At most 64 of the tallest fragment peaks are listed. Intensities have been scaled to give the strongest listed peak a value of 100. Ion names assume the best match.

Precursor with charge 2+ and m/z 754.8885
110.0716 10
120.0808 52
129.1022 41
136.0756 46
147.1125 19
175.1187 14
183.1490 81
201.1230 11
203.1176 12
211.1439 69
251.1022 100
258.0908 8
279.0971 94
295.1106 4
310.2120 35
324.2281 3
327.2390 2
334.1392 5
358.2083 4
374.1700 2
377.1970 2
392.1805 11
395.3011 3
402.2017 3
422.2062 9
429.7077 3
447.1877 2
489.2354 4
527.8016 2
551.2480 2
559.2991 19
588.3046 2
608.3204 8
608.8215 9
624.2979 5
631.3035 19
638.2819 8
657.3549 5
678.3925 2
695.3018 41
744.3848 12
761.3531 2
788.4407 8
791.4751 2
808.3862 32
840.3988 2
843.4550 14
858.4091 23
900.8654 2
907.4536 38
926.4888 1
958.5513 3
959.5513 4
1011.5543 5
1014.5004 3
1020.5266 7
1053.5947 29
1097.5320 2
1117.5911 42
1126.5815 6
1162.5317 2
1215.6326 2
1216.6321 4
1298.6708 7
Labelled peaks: y1 +K (147.11); y3 +M(+15.99)Q (422.21); y4 +E (551.25); y5 +S (638.28); y6 +G (695.30); y7 +L (808.39); y8 +V (907.45); y10 +PI (1117.59); y10 2+ (559.30); b2 +DY (279.10); b3 +L (392.18); b4 +P (489.24); y1-H2O (129.10); y3-CH4SO (358.21); y6-CH4SO (631.30); y7-CH4SO (744.38); y8-CH4SO (843.46); y10-CH4SO (1053.59); b3-H2O (374.17); a2 (251.10); int. LP-CO (183.15); int. LP (211.14); int. PIV (310.21); int. LPI (324.23); immonium Y (136.08)
Candidate: DYLPIVLGSEM(+15.99)QK [very high]
Formula: C67H109N15O22S; Explained intensity: 76%; Measured neutral mass: 1507.762 Da

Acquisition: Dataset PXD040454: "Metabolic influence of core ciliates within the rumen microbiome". Material from Capra hircus was analysed. Enzyme used for proteolysis: trypsin. Mass spectrometer used: Q Exactive HF.